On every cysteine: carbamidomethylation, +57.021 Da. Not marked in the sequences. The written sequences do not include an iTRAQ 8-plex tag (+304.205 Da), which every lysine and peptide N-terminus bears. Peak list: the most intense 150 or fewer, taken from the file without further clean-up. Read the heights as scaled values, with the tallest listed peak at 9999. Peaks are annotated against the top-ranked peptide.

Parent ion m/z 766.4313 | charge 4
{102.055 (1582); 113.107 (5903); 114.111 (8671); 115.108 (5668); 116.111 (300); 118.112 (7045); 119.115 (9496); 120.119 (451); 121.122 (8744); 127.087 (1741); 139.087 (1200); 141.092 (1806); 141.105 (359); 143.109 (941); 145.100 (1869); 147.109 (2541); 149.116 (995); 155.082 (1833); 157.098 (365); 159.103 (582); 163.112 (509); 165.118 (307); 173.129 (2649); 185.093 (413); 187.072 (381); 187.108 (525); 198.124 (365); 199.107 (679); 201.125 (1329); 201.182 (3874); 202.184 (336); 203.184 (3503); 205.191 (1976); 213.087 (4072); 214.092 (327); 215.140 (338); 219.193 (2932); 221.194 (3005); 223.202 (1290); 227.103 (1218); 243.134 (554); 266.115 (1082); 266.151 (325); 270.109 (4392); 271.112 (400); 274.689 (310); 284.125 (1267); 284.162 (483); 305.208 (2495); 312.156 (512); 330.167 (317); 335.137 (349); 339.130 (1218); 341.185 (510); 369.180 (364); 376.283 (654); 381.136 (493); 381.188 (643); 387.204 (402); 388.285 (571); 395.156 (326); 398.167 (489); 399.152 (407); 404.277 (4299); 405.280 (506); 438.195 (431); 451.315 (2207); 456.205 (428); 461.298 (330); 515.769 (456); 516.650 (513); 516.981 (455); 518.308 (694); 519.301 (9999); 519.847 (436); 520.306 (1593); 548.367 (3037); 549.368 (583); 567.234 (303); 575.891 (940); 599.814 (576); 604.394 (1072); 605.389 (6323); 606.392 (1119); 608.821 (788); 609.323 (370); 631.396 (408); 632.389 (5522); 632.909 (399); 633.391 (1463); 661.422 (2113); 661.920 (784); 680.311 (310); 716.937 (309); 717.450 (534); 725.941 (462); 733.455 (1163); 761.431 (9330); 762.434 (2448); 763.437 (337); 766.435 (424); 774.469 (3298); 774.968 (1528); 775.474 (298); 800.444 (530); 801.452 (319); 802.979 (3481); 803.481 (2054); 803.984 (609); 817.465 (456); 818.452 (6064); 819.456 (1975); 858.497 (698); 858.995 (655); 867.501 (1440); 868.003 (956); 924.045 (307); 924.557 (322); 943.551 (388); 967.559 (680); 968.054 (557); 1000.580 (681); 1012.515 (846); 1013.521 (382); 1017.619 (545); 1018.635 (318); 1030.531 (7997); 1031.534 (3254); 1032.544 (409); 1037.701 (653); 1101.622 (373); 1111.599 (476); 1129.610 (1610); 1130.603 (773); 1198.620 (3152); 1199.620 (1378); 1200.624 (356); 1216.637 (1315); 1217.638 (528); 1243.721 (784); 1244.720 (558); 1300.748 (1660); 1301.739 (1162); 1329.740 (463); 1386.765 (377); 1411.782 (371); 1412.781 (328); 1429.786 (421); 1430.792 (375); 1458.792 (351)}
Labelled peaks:
451.315,y1 +K
548.367,y2 +P
274.689,y2++
605.389,y3 +G
1037.701,y4 +K
575.891,y5++ +L
632.909,y6++ +N
661.422,y7++ +G
725.941,y8++ +E
774.469,y9++ +P
516.650,y9+++
802.979,y10++ +G
867.501,y11++ +E
924.045,y12++ +L
967.559,y13++ +S
404.277,b1 +V
519.301,b2 +D
632.389,b3 +I
761.431,b4 +E
818.452,b5 +G
1030.531,b7 +PD
1129.610,b8 +V
1216.637,b9 +S
716.937,y8-H2O++
858.497,y11-H2O++
800.444,b5-H2O
1012.515,b7-H2O
1111.599,b8-H2O
1198.620,b9-H2O
376.283,a1
604.394,a3
766.435,precursor++++
127.087,internal GP-CO
155.082,internal GP
173.129,internal SL-CO
185.093,internal PD-CO
187.072,internal EG
187.108,internal VS
199.107,internal PE-CO
201.125,internal SL
213.087,internal PD
215.140,internal IE-CO
227.103,internal PE
243.134,internal IE
266.115,internal EGP-H2O
270.109,internal GPD
284.125,internal EGP
312.156,internal PDV
330.167,internal SLE
398.167,internal PEGN
399.152,internal EGPD
717.450,internal GNLK
943.551,internal PEGNLK
102.055,immonium E
113.107,reporter ion
114.111,reporter ion
115.108,reporter ion
116.111,reporter ion
118.112,reporter ion
119.115,reporter ion
120.119,reporter ion
121.122,reporter ion
214.092,internal PD isotope
271.112,internal GPD isotope
405.280,b1 isotope
516.981,y9+++ isotope
520.306,b2 isotope
549.368,y2 isotope
606.392,y3 isotope
633.391,b3 isotope
661.920,y7++ isotope
762.434,b4 isotope
763.437,b4 2nd isotope
774.968,y9++ isotope
775.474,y9++ 2nd isotope
801.452,b5-H2O isotope
803.481,y10++ isotope
803.984,y10++ 2nd isotope
819.456,b5 isotope
858.995,y11-H2O++ isotope
868.003,y11++ isotope
968.054,y13++ isotope
1013.521,b7-H2O isotope
1031.534,b7 isotope
1032.544,b7 2nd isotope
1199.620,b9-H2O isotope
1200.624,b9-H2O 2nd isotope
1217.638,b9 isotope
Call: VDIEGPDVSLEGPEGNLKGPK (confidence 99%)
Modified residues: only the fixed ones | Molecular formula: C114[13C]21H224N33[15N]3O43 | Calculated monoisotopic mass: 3061.7064 Da | Bonds covered: 19 of 20 | Protein match: AHNAK nucleoprotein (AHNAK, A0A452EQJ4) | Organism: Capra hircus | Precursor neutral mass: 3061.696 Da | Order not fixed by the main ion series: P6-D7

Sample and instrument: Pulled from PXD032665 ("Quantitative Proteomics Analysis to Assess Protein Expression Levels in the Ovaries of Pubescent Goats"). The origin of the sample is Capra hircus. Sample conditions: strain: Anhui white goat; material: ovary; itraq mix: prepubertal and pubertal ovaries. The peptides come from proteins digested with trypsin. Instrument of acquisition: Q Exactive HF.